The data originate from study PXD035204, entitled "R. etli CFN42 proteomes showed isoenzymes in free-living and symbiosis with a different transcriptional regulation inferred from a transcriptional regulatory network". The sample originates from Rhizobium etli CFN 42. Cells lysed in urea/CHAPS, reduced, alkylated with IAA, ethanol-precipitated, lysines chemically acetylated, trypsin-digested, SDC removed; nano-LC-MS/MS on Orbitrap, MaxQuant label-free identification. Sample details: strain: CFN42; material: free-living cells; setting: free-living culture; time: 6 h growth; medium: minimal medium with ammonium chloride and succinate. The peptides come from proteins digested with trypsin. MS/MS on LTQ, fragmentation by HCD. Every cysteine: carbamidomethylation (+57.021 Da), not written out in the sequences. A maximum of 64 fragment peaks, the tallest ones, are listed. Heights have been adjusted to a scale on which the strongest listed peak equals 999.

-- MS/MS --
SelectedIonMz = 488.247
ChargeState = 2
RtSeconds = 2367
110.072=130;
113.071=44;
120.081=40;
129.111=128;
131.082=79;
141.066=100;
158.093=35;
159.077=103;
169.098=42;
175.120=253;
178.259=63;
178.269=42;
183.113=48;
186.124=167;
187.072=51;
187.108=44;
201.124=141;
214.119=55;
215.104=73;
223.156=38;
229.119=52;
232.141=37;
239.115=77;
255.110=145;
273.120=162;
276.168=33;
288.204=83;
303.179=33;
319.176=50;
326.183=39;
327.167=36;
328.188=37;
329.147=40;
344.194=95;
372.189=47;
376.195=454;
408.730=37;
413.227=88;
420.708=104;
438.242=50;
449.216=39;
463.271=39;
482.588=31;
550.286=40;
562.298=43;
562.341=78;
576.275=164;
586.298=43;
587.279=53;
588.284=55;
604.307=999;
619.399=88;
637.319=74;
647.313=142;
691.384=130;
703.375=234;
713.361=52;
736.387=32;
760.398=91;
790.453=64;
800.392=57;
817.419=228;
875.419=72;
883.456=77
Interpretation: GTNVDLGSGR [confident]
Modifications: none
Chemical formula: C38H66N14O16
Cleavages seen: 7 of 9
From protein: Probable acriflavin resistance protein (Transporter protein) (RHE_CH03299, Q2K523)
Position in protein: 209-218
Taxon: Rhizobium etli
Measured neutral mass: 974.479 Da
Residues the ladder does not order: G1-T2, D5-L6
Fragment ions: y6 (604.307), y4 (376.195), y1 (175.120), y7 (703.375), y8 (817.419), int. NV-CO (186.124), b3 (273.120), b3-H2O (255.110), int. DL-CO (201.124), b2 (159.077), b2-H2O (141.066), a4 (344.194), a2 (131.082), y8-NH3 (800.392), int. NV (214.119), y6-NH3 (587.279), int. DL (229.119), y3 (319.176), b4 (372.189), y6-H2O (586.298), int. NVD (329.147), y2 (232.141), y1-NH3 (158.093)
Apparently also in the isolation window: VDLASGEQR/2 at m/z 487.75, with b2 (215.104), y2 (303.179), b3 (328.188), y5 (576.275), y6 (647.313), y7 (760.398), y8 (875.419)